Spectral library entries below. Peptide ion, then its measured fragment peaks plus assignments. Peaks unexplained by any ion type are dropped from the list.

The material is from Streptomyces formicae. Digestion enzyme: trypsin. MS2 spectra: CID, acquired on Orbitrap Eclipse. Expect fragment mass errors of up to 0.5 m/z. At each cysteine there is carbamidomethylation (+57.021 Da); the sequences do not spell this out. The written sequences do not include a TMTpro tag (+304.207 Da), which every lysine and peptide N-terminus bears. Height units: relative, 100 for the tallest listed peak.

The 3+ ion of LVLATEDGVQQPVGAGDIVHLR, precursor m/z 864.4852
524.24; 12 "y4" / 567.37; 16 "y11++" / 601.92; 14 "b9++" / 602.44; 11 "a3" / 630.43; 20 "b3" / 701.51; 30 "b4" / 730.34; 17 "b11++" / 773.93; 27 "y15++" / 802.45; 15 "b5" / 809.47; 19 "y7" /
931.52; 11 "b6" / 937.50; 39 "y9" / 938.50; 26 "y9 M+1" / 1046.56; 27 "b7" / 1047.55; 14 "b7 M+1" / 1103.58; 20 "b8" / 1104.54; 18 "b8 M+1" / 1133.59; 100 "y11" / 1153.03; 13 "b20++" / 1202.67; 40 "b9" /
1209.59; 13 "b21++" / 1261.64; 13 "y12" / 1330.77; 14 "b10" / 1331.69; 13 "b10 M+1" / 1458.80; 22 "b11"
Assignment confidence: 0.99